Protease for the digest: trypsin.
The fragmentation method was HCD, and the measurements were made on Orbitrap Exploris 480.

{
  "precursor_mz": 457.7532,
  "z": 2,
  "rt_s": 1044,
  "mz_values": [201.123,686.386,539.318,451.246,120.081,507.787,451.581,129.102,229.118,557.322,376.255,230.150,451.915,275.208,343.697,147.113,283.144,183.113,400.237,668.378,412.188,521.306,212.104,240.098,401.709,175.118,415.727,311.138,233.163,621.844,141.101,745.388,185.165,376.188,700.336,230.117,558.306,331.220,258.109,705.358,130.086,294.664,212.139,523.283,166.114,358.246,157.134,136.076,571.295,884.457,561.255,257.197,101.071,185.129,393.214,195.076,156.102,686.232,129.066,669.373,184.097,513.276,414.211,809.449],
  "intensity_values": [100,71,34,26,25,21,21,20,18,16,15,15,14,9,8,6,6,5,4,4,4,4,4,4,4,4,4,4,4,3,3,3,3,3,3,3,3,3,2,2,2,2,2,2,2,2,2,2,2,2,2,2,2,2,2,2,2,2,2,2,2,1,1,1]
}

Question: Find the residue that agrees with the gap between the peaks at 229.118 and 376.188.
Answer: The difference is 147.070, which corresponds to phenylalanine (F), residue mass 147.068.

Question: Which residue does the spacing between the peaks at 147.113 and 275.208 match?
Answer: Gap 128.095: lysine (K), residue mass 128.095.

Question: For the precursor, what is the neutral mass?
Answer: Neutral mass: 913.492 Da; formula: (m/z − 1.00728) × 2.

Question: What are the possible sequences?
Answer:
* DLFYTKK 0.99

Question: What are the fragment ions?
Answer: 120.081 immonium F | 129.102 y1-H2O+ | 130.086 y1-NH3+ | 136.076 immonium Y | 147.113 y1+ | 201.123 a2+ | 212.139 internal TK-H2O | 229.118 b2+ | 230.150 internal TK | 257.197 y2-H2O+ | 275.208 y2+ | 283.144 internal FY-CO | 311.138 internal FY | 343.697 y5++ | 358.246 y3-H2O+ | 376.188 b3+ | 376.255 y3+ | 393.214 internal YTK | 400.237 y6++ | 412.188 internal FYT | 521.306 y4-H2O+ | 539.318 y4+ | 668.378 y5-H2O+ | 686.386 y5+